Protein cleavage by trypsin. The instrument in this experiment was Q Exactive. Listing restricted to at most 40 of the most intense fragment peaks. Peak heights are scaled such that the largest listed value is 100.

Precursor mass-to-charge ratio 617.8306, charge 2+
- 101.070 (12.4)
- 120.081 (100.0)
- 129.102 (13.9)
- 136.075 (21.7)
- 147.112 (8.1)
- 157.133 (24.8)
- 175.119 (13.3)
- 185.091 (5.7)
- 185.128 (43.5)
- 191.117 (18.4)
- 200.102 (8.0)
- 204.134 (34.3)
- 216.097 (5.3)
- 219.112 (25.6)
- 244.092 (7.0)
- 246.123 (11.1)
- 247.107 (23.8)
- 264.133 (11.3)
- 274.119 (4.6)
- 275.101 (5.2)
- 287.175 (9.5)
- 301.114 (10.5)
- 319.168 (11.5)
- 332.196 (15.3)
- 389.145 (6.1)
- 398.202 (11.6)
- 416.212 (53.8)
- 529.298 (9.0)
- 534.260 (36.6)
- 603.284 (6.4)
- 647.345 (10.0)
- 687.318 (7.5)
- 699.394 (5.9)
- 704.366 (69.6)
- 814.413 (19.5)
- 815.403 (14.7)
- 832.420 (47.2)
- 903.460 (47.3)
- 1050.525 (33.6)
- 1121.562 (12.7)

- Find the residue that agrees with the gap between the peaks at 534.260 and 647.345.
  The step is 113.085; leucine or isoleucine (L/I) has residue mass 113.084 and matches it.

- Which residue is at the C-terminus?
  Arginine (R).

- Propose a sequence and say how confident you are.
  IAFAQGISQGSR
Posterior probability: 99%

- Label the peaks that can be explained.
  y(1)	175.119
y(3)	319.168
y(5)	534.260
y(6)	647.345
y(7)	704.366
y(8)	832.420
y(9)	903.460
y(10)	1050.525
y(11)	1121.562
b(2)	185.128
b(3)	332.196
y(8)-H2O	814.413
y(8)-NH3	815.403
a(2)	157.133
internal AF-CO	191.117
internal AQ	200.102
internal SQ	216.097
internal AF	219.112
immonium Q	101.070
immonium F	120.081

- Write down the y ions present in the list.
  y1, y3, y5, y6, y7, y8, y9, y10 and y11.